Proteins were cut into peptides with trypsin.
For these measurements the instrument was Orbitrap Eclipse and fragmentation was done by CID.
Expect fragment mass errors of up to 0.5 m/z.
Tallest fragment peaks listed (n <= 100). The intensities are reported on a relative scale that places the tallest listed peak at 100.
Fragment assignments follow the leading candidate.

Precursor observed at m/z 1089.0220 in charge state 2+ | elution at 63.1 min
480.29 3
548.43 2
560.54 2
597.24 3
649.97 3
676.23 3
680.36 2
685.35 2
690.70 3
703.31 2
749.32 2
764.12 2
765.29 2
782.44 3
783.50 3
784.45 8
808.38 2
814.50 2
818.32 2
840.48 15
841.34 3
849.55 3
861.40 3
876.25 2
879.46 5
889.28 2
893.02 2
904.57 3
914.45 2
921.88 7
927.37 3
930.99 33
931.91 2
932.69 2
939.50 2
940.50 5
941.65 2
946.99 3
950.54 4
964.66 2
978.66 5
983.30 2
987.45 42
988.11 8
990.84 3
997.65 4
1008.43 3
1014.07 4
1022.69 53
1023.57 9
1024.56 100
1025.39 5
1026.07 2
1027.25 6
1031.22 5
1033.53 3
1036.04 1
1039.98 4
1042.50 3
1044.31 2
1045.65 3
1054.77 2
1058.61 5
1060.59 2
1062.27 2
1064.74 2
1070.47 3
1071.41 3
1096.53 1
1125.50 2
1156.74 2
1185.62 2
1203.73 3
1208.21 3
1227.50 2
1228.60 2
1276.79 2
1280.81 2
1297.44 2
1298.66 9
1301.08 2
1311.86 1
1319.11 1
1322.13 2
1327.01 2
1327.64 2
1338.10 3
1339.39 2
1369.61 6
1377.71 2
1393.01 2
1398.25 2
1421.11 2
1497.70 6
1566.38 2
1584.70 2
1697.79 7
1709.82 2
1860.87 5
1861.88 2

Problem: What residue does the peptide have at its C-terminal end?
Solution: Asparagine, i.e. N.

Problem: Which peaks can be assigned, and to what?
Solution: 480.29 = y4, 680.36 = y6 +SL, 879.46 = y8 +AQ, 950.54 = y9 +A, 597.24 = b2 +[TMTpro]-YE, 927.37 = b6, 1042.50 = b7 +D, 1227.50 = b10 +GGA, 1298.66 = b11 +A, 1369.61 = b12 +A, 1497.70 = b13 +Q, 1584.70 = b14 +S, 1697.79 = b15 +L, 1860.87 = b16 +Y, 861.40 = y8-18, 1024.56 = b7-18, 1025.39 = b7-18 iso1, 1228.60 = b10 iso1, 1861.88 = b16 iso1

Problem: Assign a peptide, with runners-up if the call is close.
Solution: [TMTpro]-YEGSGEDGGAAAQSLYIAN
Probability correct: 99%
Competing matches: none

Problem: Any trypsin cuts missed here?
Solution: No missed cleavages.

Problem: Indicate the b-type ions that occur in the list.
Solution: b2, b6, b7, b10, b11, b12, b13, b14, b15 and b16.